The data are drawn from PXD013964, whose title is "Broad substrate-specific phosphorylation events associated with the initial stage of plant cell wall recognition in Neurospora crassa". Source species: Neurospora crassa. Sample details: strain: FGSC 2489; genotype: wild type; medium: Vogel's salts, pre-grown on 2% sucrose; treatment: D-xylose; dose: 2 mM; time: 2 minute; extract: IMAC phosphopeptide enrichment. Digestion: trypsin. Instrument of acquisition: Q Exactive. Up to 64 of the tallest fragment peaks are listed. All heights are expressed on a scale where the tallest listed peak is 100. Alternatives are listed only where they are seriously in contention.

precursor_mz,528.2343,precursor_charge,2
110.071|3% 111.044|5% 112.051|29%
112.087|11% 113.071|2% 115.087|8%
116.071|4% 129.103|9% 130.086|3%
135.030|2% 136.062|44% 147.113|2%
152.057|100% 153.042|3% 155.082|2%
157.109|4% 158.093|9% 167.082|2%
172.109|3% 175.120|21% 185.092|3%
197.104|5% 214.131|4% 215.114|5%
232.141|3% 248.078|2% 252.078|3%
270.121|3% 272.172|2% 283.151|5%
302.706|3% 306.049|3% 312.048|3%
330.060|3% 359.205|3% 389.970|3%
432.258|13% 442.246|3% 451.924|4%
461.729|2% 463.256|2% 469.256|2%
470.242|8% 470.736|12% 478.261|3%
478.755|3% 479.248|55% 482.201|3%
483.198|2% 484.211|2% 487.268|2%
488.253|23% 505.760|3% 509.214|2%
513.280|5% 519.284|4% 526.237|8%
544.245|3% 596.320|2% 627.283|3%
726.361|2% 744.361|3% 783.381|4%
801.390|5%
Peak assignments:
175.120,y1 +R
232.141,y2 +G
432.258,y4 +TV
214.131,b2 +RG
157.109,y1-H2O
158.093,y1-NH3
215.114,y2-NH3
744.361,y7-H3PO4
801.390,y8-H3PO4
197.104,b2-NH3
283.151,b3-H3PO4
526.237,b5-H3PO4
627.283,b6-H3PO4
726.361,b7-H3PO4
783.381,b8-H3PO4
479.248,p-H3PO4++
112.087,imm(R-NH3)
Peptide call: RGS(+79.97)QDTVGR [confident]
Mods: phosphorylation on S3 | Formula: C37H67N16O18P | Matched intensity: 32% | Protein match: SH3 domain-containing protein (NCU03113, Q7SFY1) | Protein's organism: Neurospora crassa